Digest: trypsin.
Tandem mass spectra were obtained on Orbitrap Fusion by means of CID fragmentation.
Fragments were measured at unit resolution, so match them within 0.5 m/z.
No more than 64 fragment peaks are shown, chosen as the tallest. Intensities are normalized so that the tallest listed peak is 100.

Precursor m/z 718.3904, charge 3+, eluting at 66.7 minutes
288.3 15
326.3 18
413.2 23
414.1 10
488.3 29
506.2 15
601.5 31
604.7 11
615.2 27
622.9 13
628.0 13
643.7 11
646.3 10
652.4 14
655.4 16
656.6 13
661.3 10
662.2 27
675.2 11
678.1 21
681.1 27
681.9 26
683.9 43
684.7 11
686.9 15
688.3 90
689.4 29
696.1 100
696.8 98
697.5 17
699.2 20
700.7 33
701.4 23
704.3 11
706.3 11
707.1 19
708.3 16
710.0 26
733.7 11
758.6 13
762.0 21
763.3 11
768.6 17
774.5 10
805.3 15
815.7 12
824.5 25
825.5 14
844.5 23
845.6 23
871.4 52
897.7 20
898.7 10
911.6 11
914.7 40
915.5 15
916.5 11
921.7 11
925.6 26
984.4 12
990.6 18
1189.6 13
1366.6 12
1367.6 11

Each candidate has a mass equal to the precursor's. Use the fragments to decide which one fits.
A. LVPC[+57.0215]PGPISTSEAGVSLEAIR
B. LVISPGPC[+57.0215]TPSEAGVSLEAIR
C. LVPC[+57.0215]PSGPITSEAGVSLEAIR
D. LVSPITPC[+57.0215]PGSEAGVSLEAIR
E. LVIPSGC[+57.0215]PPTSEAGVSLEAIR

Choose B, LVISPGPC[+57.0215]TPSEAGVSLEAIR.

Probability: 0.99
What each peak is: y2 = 288.3 | b3 = 326.3 | b4 = 413.2 | y4 = 488.3 | y5 = 601.5 | y12^2+ = 615.2 | b13^2+ = 655.4 | b14^2+ = 683.9 | y6 = 688.3 | y6 isotope = 689.4 | b15^2+ = 733.7 | b8 = 824.5 | b8 isotope = 825.5 | y8 = 844.5 | y17^2+ = 871.4 | y18^2+ = 914.7 | b9 = 925.6 | b14 = 1366.6 | b14 isotope = 1367.6